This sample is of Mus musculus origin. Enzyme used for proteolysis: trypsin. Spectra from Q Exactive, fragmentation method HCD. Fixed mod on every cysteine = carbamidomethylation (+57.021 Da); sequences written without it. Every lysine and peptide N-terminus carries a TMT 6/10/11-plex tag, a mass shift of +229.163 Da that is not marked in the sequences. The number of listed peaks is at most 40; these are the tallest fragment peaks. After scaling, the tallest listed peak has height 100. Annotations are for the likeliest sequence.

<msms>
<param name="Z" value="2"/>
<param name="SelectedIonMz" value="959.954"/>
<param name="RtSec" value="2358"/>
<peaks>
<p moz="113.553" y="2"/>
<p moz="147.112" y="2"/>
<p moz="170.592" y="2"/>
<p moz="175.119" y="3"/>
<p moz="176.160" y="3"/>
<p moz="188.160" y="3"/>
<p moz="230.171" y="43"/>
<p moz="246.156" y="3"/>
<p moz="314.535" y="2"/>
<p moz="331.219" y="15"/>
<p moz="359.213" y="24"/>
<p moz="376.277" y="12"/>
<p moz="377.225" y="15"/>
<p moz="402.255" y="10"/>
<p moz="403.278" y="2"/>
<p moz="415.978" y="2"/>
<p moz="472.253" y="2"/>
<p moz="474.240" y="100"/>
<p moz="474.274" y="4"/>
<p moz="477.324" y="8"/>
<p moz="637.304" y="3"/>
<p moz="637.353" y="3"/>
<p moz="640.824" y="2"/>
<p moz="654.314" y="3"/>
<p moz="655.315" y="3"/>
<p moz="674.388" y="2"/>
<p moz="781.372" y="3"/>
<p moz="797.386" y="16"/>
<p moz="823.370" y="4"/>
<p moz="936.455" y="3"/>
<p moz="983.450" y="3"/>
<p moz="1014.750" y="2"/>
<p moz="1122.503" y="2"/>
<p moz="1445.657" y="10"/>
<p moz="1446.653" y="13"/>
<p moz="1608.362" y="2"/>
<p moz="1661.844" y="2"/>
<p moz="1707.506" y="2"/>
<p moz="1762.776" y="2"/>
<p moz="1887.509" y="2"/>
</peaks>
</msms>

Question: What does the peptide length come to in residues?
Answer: Number of residues: 12.

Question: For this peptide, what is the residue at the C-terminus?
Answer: K = lysine.

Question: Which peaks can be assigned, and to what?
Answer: 376.28 y1 +K, 477.32 y2 +T, 637.35 y3 +C, 797.39 y4 +C, 983.45 y6 +AD, 1445.66 y10, 359.21 b1 +E, 474.24 b2 +N[Deamidated], 637.30 b3 +Y, 823.37 b5 +GE, 936.46 b6 +L, 331.22 a1, 230.17 cleaved tag, 1446.65 y10 isotope

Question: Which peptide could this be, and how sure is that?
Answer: EN[Deamidated]YGELADCCTK
Certainty: almost certain, 99%